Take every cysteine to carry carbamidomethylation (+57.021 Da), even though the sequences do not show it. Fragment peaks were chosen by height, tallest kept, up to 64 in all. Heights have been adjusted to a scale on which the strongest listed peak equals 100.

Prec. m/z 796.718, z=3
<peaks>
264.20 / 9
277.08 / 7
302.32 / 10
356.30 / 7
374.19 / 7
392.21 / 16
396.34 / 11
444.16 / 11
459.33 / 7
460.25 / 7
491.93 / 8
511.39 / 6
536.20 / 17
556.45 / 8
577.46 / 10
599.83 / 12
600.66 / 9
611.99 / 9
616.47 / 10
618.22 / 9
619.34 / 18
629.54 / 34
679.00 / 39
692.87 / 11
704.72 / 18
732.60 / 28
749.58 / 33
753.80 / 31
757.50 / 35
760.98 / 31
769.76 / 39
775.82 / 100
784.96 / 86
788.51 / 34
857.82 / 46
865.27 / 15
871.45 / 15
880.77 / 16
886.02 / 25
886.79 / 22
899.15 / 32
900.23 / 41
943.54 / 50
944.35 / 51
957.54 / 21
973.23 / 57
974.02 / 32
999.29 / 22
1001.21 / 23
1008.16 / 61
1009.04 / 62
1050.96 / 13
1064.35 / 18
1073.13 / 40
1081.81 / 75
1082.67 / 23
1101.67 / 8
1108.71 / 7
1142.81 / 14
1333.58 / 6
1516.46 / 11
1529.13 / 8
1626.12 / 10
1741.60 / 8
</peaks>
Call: (ac)-EAMEDGEIDGNKVTLDWAKPK
Confidence: fair, 75%
Next best: nothing close
Observed mass: 2387.132 Da
Fragment annotation:
b3-H2O	356.30
b3	374.19
y10+++	396.34
b8++	459.33
b10-H2O++	536.20
b5	618.22
y5 or y17+++	629.54
y12++	679.00
b14-H2O++	757.50
y15++	857.82
b16-H2O++	871.45
b16++	880.77
y16++	886.02
y17++	943.54
b17++	973.23
y18++	1008.16
b18++	1009.04
b19++	1073.13

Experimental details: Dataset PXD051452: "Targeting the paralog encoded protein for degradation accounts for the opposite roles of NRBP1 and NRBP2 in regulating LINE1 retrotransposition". Species of origin: Homo sapiens. The study asks how the paralogous pseudokinases NRBP1 and NRBP2 regulate LINE1 retrotransposition. Endogenous NRBP1/2 was immunoprecipitated from MCF-7 cells with an antibody recognising both proteins and compared with a normal rabbit IgG control, in three replicates, to define the interactome. Proteins were proteolysed with trypsin. Low-resolution MS/MS; allow 0.5 m/z on fragment masses.